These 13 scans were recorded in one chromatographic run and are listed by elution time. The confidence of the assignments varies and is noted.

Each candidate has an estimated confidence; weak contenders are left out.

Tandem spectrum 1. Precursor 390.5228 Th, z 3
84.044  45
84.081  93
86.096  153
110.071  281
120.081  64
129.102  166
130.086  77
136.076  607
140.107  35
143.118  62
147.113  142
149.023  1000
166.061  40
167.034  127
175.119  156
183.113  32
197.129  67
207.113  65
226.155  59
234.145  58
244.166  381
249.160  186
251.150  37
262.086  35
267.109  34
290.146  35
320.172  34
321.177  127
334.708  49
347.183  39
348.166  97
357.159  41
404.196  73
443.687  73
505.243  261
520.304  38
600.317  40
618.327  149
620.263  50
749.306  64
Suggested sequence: LGIHEDSQN(+0.98)R [probable]
Matched intensity: 18%
Precursor neutral mass: 1168.547 Da
Residues whose order the peaks leave open: L1-I3, D6-Q8
Peak labels:
175.119: y(1)
290.146: y(2)
620.263: y(5)
749.306: y(6)
443.687: y(7)^2+
143.118: a(2)
84.044: imm(E-H2O)
86.096: imm(L/I)
110.071: imm(H)

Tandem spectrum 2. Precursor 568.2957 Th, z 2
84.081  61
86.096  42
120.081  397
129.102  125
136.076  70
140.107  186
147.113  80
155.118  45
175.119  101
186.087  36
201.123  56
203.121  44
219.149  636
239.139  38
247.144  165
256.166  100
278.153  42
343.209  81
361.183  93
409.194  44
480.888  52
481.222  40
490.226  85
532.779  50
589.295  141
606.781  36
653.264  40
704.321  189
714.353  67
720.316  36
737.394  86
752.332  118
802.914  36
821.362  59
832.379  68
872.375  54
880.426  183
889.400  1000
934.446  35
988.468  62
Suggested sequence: AK(+56.03)KVEDMMK [possible]
Precursor neutral mass: 1134.577 Da
Peak labels:
147.113: y(1)
278.153: y(2)
409.194: y(3)
653.264: y(5)
752.332: y(6)
880.426: y(7)
532.779: y(8)^2+
256.166: b(2)
129.102: y(1)-H2O
239.139: b(2)-NH3
84.081: imm(K-NH3)

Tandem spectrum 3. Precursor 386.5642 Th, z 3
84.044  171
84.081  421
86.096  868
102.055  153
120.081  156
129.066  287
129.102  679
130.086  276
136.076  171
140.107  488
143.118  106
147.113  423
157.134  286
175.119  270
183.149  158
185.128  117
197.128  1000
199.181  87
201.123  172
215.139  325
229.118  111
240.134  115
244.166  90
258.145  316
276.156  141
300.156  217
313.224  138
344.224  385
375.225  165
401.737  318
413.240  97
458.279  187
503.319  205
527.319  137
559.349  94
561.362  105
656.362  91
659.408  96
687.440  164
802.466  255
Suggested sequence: EILDK(+56.03)KVEK [likely] / EILDKK(+56.03)VEK [unlikely]
Precursor neutral mass: 1156.671 Da
Peak labels, assuming the first:
147.113: y(1)
276.156: y(2)
375.225: y(3)
503.319: y(4)
687.440: y(5)
344.224: y(5)^2+
802.466: y(6)
401.737: y(6)^2+
458.279: y(7)^2+
129.102: y(1)-H2O
130.086: y(1)-NH3
258.145: y(2)-H2O
102.055: a(1)
215.139: a(2)
201.123: int LD-CO
229.118: int LD
300.156: int DK(+56.03)
313.224: int K(+56.03)K
413.240: int LDK(+56.03)
527.319: int DK(+56.03)KV
84.044: imm(E-H2O)
84.081: imm(K-NH3)
86.096: imm(L/I)

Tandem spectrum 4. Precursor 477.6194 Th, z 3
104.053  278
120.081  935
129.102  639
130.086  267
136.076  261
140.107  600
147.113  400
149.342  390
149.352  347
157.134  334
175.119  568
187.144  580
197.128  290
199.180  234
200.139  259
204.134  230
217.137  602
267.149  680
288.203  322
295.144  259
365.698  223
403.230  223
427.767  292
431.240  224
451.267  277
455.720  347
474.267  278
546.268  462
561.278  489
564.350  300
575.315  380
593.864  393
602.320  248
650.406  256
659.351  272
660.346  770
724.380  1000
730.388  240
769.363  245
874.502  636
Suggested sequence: MLK(+56.03)KPK(+56.03)FELGK [possible] / MLKK(+56.03)PK(+56.03)FELGK [possible]
Precursor neutral mass: 1429.836 Da
Peak labels, assuming the first:
147.113: y(1)
204.134: y(2)
874.502: y(7)
593.864: y(9)^2+
650.406: y(10)^2+
129.102: y(1)-H2O
130.086: y(1)-NH3
575.315: y(5)-H2O
217.137: a(2)
104.053: imm(M)
120.081: imm(F)

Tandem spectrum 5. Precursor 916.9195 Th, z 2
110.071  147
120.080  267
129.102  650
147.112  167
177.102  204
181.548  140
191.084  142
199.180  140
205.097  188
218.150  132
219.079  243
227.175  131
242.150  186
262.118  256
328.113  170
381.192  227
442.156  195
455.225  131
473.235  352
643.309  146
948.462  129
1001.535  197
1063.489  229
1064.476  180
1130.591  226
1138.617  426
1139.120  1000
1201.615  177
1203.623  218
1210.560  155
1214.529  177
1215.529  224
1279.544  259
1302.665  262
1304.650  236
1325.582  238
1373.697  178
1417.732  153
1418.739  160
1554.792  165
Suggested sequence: GFGFVDFN(+0.98)SEEDAKAAK [confident]
Matched intensity: 28%
Precursor neutral mass: 1831.824 Da
Residues whose order the peaks leave open: G1-F2, F4-V5, S9-A15
Peak labels:
147.112: y(1)
218.150: y(2)
948.462: y(9)
1063.489: y(10)
1210.560: y(11)
1325.582: y(12)
205.097: b(2)
262.118: b(3)
129.102: y(1)-H2O
177.102: a(2)
120.080: imm(F)

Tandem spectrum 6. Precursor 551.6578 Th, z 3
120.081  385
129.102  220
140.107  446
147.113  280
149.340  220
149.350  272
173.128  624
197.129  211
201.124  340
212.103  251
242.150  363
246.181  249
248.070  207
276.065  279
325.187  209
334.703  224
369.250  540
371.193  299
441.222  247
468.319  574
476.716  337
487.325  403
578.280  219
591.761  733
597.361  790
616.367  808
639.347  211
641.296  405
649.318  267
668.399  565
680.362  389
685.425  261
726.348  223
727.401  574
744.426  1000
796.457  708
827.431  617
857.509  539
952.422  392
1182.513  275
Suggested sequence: (+56.03)-KK(+56.03)VEAQLQELQVK [possible] / K(+56.03)K(+56.03)VEAQLQELQVK [unlikely]
Precursor neutral mass: 1651.952 Da
Peak labels, assuming the first:
147.113: y(1)
246.181: y(2)
487.325: y(4)
616.367: y(5)
744.426: y(6)
857.509: y(7)
369.250: b(2)
468.319: b(3)
597.361: b(4)
668.399: b(5)
334.703: b(5)^2+
796.457: b(6)
129.102: y(1)-H2O
727.401: y(6)-NH3
242.150: int QL
371.193: int LQE

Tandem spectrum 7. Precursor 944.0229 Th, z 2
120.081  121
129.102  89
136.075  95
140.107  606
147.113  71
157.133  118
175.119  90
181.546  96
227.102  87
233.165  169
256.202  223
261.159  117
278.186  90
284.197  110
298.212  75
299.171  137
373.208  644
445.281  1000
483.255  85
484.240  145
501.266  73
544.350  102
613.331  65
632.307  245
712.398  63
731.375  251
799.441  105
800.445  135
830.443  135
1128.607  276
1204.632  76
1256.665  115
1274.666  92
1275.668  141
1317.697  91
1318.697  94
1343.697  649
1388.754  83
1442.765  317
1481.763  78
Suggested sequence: FLK(+56.03)VSQGQLVVMQPEK [probable]
Matched intensity: 73%
Precursor neutral mass: 1886.031 Da
Residues whose order the peaks leave open: F1-L2, G7-L9, P14-E15
Peak labels:
147.113: y(1)
373.208: y(3)
501.266: y(4)
632.307: y(5)
731.375: y(6)
830.443: y(7)
1128.607: y(10)
1256.665: y(11)
1343.697: y(12)
1442.765: y(13)
261.159: b(2)
445.281: b(3)
544.350: b(4)
129.102: y(1)-H2O
483.255: y(4)-H2O
484.240: y(4)-NH3
799.441: b(7)-NH3
233.165: a(2)
227.102: int PE
256.202: int K(+56.03)V-CO
284.197: int K(+56.03)V
298.212: int LK(+56.03)
299.171: int GQL
120.081: imm(F)

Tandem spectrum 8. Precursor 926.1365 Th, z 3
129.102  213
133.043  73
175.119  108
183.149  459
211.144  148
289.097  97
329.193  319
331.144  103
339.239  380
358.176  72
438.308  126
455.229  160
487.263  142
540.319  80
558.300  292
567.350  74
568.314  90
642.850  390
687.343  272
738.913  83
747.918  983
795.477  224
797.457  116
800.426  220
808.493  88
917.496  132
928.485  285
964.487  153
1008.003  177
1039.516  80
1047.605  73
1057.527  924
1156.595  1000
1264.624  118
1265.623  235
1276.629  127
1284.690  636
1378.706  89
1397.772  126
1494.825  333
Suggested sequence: ETVFTK(+56.03)SPYQEFTDHLVK(+56.03)THTR [unlikely]
Precursor neutral mass: 2775.388 Da
Peak labels:
175.119: y(1)
797.457: y(6)
1047.605: y(8)
964.487: y(15)^2+
1008.003: y(16)^2+
928.485: b(8)-H2O

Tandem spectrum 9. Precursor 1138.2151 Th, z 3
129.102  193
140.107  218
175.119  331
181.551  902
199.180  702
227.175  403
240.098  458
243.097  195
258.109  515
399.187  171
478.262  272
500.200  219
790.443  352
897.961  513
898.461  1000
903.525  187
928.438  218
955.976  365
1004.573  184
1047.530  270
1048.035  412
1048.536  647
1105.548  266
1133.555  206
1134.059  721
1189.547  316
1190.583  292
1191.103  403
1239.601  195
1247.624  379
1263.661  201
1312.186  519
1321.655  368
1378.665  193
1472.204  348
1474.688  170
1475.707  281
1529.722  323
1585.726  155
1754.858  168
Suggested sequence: LLEDGEDFNLGDALDSSNSMQTIQK(+57.02)TTTRR [unlikely]
Precursor neutral mass: 3411.623 Da
Peak labels:
175.119: y(1)
898.461: y(15)^2+
955.976: y(16)^2+
1048.035: y(18)^2+
1105.548: y(19)^2+
1134.059: y(20)^2+
1247.624: y(22)^2+
1378.665: y(24)^2+
227.175: b(2)
199.180: a(2)
1048.536: y(18)^2+ 13C

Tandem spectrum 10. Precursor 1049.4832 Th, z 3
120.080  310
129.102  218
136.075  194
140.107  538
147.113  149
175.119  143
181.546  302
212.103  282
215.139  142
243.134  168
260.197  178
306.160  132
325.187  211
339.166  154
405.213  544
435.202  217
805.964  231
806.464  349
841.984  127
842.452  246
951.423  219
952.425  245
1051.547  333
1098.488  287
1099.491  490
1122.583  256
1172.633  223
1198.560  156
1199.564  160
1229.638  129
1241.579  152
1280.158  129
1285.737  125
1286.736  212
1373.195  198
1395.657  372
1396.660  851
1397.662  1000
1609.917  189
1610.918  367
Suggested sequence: LEC(+57.02)GGGPWGN(+0.98)KGYFVQPTVFSNVTDEMR [possible] / LEC(+57.02)GGGPWGNKGYFVQ(+0.98)PTVFSNVTDEMR [unlikely]
Precursor neutral mass: 3145.428 Da
Peak labels, assuming the first:
175.119: y(1)
306.160: y(2)
435.202: y(3)
951.423: y(8)
1098.488: y(9)
1395.657: y(12)
243.134: b(2)
215.139: a(2)
120.080: imm(F)
136.075: imm(Y)
952.425: y(8) 13C

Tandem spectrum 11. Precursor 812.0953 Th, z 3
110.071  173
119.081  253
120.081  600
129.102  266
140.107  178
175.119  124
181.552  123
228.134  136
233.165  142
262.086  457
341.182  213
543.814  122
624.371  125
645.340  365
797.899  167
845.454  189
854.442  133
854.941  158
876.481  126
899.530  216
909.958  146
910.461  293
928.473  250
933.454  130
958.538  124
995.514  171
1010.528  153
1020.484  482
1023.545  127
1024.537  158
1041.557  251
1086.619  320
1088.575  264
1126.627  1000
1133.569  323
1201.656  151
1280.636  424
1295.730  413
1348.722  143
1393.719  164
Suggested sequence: QATTIIADNIIFLSDQTKEK(+56.03)E [unlikely] / QATTIIADNIIFLSDQTK(+56.03)EKE [unlikely]
Precursor neutral mass: 2433.264 Da
Peak labels, assuming the first:
933.454: y(7)
1020.484: y(8)
1133.569: y(9)
1280.636: y(10)
1393.719: y(11)
928.473: b(9)
1041.557: b(10)
910.461: b(9)-H2O
1023.545: b(10)-H2O
1024.537: b(10)-NH3
120.081: imm(F)

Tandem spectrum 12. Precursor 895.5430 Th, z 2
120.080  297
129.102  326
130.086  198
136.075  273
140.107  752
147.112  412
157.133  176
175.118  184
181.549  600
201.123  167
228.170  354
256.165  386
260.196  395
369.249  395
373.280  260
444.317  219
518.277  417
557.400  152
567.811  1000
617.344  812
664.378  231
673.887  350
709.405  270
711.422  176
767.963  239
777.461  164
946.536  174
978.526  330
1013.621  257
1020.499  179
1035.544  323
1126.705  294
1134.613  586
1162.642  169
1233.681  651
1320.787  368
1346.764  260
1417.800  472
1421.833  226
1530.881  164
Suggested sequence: K(+56.03)ALTGHLEEVVLALLK [unlikely] / (+56.03)-KALTGHLEEVVLALLK [unlikely]
Precursor neutral mass: 1789.071 Da
Peak labels, assuming the first:
147.112: y(1)
260.196: y(2)
373.280: y(3)
444.317: y(4)
557.400: y(5)
1013.621: y(9)
1126.705: y(10)
1320.787: y(12)
1421.833: y(13)
711.422: y(13)^2+
767.963: y(14)^2+
256.165: b(2)
369.249: b(3)
664.378: b(6)
777.461: b(7)
1035.544: b(9)
518.277: b(9)^2+
1134.613: b(10)
567.811: b(10)^2+
1233.681: b(11)
617.344: b(11)^2+
1346.764: b(12)
673.887: b(12)^2+
1417.800: b(13)
709.405: b(13)^2+
1530.881: b(14)
129.102: y(1)-H2O
130.086: y(1)-NH3
157.133: a(1)
228.170: a(2)

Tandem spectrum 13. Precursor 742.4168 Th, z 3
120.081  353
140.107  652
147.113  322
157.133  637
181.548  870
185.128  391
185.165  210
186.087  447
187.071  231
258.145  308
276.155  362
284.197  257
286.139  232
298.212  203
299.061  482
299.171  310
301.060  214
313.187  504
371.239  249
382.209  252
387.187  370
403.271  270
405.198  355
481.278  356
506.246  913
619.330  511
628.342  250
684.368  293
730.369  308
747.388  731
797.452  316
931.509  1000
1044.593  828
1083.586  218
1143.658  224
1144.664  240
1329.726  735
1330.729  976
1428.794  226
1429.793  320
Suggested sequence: ALQSVGQIVGEVLK(+56.03)QLTEEK [probable]
Matched intensity: 76%
Precursor neutral mass: 2224.229 Da
Residues whose order the peaks leave open: A1-L2, S4-Q7, G10-E11
Peak labels:
147.113: y(1)
276.155: y(2)
405.198: y(3)
506.246: y(4)
619.330: y(5)
747.388: y(6)
931.509: y(7)
1044.593: y(8)
1143.658: y(9)
1329.726: y(11)
1428.794: y(12)
185.128: b(2)
313.187: b(3)
684.368: b(7)
797.452: b(8)
258.145: y(2)-H2O
387.187: y(3)-H2O
628.342: y(10)-NH3^2+
382.209: b(4)-H2O
481.278: b(5)-H2O
157.133: a(2)
186.087: int GQ
187.071: int GE
286.139: int VGE
298.212: int LK(+56.03)
299.171: int GQI
1144.664: y(9) 13C
1330.729: y(11) 13C
1429.793: y(12) 13C

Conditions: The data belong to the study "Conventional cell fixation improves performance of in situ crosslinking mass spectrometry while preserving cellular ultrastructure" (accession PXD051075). Organisms in this study: Escherichia coli and Homo sapiens. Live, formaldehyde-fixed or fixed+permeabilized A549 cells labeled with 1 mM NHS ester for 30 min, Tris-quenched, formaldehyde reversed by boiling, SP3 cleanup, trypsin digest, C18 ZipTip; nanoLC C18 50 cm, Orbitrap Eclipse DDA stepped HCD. Sample details: strain: A549; material: cells; treatment: no fixation; dose: 1 mM labeling reagent; time: 30 min labeling; medium: Ham's F-12K with 10% FBS. The proteins underwent trypsin digestion. Data were collected with HCD fragmentation on Orbitrap Eclipse.